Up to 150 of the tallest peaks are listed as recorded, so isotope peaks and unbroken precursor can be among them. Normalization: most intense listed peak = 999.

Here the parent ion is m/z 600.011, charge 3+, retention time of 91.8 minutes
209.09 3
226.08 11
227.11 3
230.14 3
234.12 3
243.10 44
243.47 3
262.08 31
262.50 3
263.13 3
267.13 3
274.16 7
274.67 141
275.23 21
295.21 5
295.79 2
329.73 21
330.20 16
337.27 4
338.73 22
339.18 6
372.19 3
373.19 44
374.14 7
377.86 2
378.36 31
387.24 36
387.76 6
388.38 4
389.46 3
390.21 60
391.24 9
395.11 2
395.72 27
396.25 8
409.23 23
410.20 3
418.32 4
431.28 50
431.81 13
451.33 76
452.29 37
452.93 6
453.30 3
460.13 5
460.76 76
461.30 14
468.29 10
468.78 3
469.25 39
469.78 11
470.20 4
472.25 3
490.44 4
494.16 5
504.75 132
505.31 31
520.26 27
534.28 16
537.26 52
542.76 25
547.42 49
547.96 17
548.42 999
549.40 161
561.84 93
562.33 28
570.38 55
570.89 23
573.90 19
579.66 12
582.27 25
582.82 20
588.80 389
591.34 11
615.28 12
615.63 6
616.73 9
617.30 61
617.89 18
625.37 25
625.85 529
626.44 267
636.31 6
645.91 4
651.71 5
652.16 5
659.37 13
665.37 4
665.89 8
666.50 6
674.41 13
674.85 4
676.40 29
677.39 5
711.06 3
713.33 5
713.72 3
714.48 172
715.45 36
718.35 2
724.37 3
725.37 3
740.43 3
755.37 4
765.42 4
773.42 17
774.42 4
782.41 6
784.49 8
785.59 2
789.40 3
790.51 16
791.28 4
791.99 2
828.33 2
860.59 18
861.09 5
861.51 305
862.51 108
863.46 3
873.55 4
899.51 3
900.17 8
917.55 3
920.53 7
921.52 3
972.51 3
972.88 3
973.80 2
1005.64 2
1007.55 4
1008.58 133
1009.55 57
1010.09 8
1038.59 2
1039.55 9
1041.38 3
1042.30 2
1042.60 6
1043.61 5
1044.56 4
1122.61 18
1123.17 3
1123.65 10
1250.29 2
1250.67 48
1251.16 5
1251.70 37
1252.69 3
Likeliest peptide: [TMTpro]-YFVFFNQPK[TMTpro] [confident]
Mods: a TMTpro tag on the N-terminus and a TMTpro tag on K9
Backbone bonds with an ion: 6 of 8
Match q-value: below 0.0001
Residues the ladder does not order: Y1-V3
Assigned peaks: 451.33 [y1] | 548.42 [y2] | 274.67 [y2^2] | 676.40 [y3] | 338.73 [y3^2] | 395.72 [y4^2] | 469.25 [y5^2] | 542.76 [y6^2] | 714.48 [b3] | 861.51 [b4] | 431.28 [b4^2] | 1008.58 [b5] | 504.75 [b5^2] | 561.84 [b6^2] | 1250.67 [b7] | 625.85 [b7^2] | 549.40 [y2 M+1] | 677.39 [y3 M+1] | 715.45 [b3 M+1] | 862.51 [b4 M+1] | 1009.55 [b5 M+1]

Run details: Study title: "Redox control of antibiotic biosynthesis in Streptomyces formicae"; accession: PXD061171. The material is from Streptomyces formicae. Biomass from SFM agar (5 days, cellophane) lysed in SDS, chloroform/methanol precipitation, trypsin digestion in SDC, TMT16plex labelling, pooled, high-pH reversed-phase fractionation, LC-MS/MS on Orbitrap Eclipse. Proteolysis was carried out with trypsin. MS/MS on Orbitrap Eclipse, fragmentation by CID. Expect fragment mass errors of up to 0.5 m/z.